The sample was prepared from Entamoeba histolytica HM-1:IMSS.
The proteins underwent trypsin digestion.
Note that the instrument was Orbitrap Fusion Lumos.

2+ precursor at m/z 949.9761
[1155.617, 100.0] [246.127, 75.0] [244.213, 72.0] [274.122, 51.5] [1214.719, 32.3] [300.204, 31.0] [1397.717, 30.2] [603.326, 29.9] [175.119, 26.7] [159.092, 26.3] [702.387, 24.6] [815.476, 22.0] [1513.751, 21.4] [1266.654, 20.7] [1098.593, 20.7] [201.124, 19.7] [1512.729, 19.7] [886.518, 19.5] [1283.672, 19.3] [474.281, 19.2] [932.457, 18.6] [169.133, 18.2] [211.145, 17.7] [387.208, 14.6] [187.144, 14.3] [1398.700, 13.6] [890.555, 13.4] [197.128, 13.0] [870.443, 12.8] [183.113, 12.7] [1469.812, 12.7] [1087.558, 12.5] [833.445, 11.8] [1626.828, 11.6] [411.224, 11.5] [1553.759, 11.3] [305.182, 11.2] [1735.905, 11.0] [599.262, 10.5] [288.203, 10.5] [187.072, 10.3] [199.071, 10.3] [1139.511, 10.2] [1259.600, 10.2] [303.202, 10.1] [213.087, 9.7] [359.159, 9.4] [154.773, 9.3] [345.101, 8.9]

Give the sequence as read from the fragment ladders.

From precursor m/z 949.9761 and charge 2+, the neutral mass comes to 1897.938 Da.

y ladder (C-terminus first), start = water + proton (19.018):
y1 175.119: +156.101 = R
y2 288.203: +113.084 = L/I
y3 474.281: +186.078 = W
y4 603.326: +129.045 = E
y5 702.387: +99.061 = V
y6 815.476: +113.089 = L/I
y7 886.518: +71.042 = A
y9 1098.593: +212.075 = a gap consistent with D + P
y10 1155.617: +57.024 = G
y11 1283.672: +128.055 = Q
y12 1397.717: +114.045 = N
Remaining mass between the last y ion and MH+: 501.23 = a gap (residues unknown)

b-ion series, N-terminus onward, starting at 1.007 (a proton):
b2 274.122: +273.115 = a gap consistent with C(+57.02) + L/I, or S + W
b3 387.208: +113.086 = L/I

Joining the ladders at b 387.208 and y 1397.717: 115.03 = D

These steps get as far as {273.115}LDNQG{212.075}ALVEWLR, leaving the gaps open. Read L as L or I.

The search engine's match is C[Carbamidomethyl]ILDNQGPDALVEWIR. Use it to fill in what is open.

Gap 273.115 -> C[Carbamidomethyl]I (273.115)
Gap 212.075 -> PD (212.080)
Peptide mass: 1897.936 Da (calculated).

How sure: very high
Assigned peaks: 175.119 is y1, 288.203 is y2, 474.281 is y3, 603.326 is y4, 702.387 is y5, 815.476 is y6, 886.518 is y7, 1098.593 is y9, 1155.617 is y10, 1283.672 is y11, 1397.717 is y12, 274.122 is b2, 387.208 is b3, 1266.654 is y11-NH3, 246.127 is a2, 187.072 is internal DA, 213.087 is internal PD, 159.092 is imm W